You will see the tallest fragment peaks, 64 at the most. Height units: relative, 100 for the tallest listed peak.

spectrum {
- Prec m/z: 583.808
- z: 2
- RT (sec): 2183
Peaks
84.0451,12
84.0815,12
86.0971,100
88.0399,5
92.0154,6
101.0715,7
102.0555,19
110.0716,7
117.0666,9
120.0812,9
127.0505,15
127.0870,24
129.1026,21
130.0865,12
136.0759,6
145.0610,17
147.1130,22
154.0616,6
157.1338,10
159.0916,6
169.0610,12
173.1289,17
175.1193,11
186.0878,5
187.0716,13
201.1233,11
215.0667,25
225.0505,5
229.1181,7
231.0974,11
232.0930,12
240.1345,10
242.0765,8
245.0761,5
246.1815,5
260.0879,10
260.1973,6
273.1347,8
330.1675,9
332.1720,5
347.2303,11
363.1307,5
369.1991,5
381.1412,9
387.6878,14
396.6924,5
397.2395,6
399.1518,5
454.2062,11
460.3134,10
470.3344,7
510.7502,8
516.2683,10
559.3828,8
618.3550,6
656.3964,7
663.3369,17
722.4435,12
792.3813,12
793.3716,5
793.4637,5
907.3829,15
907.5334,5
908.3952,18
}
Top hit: [Carbamidomethyl]-DSGQYVLTVK
Reliability: 70%
Ions assigned: {"y1": 147.1130, "y2": 246.1815, "y3": 347.2303, "y4": 460.3134, "y5": 559.3828, "y6": 722.4435, "y8": 907.5334, "b2": 260.0879, "y1-H2O": 129.1026, "y1-NH3": 130.0865, "b2-H2O": 242.0765, "a1": 145.0610, "a2": 232.0930, "immonium Q-NH3": 84.0451, "immonium K-NH3": 84.0815, "immonium L/I": 86.0971, "immonium D": 88.0399, "immonium Q": 101.0715, "immonium Y": 136.0759}

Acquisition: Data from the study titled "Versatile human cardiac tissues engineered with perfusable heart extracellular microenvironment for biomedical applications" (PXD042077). The sample analysed here came from Sus scrofa domesticus. Recorded for this sample: material: decellularized heart extracellular matrix hydrogel. Protease: trypsin. Instrument used: Q Exactive HF. Fragmentation used: HCD.